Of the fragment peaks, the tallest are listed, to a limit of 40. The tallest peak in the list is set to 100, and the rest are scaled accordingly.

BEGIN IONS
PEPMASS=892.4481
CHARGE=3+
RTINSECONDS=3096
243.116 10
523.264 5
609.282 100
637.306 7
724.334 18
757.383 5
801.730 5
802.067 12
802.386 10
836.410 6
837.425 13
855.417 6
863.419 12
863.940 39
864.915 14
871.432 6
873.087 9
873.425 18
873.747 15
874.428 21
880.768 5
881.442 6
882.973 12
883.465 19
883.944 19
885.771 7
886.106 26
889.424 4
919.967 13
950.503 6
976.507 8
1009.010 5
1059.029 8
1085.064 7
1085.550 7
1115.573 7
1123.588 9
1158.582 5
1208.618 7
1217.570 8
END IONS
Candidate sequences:
1. STEQLTEEVQSKAFFLLSNGYQR (90%)
Elemental formula: C118H183N31O40
Calculated mass: 2674.3239 Da
Share of listed intensity explained: 20%
Bond coverage: 7 of 22
Neutral mass: 2674.322 Da
Residues whose order the peaks leave open: S1-Q4, T6-F15, G20-R23
Peak labels: 724.334 [y6]; 919.967 [b16^2]; 837.425 [y7]; 863.419 [b15^2]; 976.507 [b17^2]; 1059.029 [y18^2]; 1115.573 [y19^2]; 637.306 [y5]; 950.503 [y8]; 757.383 [y13-17^2]; 523.264 [y4]

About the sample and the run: Recorded for this sample: run type: standard. MS2 fragmentation method: HCD. Sample: chemically synthesised peptides.